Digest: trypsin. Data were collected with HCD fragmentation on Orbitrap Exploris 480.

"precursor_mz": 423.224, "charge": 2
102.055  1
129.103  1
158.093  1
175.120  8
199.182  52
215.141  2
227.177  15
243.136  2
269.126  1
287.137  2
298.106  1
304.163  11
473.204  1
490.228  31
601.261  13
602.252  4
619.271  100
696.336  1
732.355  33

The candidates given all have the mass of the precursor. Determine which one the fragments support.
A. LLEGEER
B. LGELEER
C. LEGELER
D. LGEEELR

Choice A (LLEGEER).

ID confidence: 99%
Assigned peaks: immonium E 102.055, y1-NH3 158.093, y1 175.120, a2 199.182, int LE-CO 215.141, b2 227.177, int LE 243.136, y2-NH3 287.137, y2 304.163, y4-NH3 473.204, y4 490.228, y5-H2O 601.261, y5 619.271, y6 732.355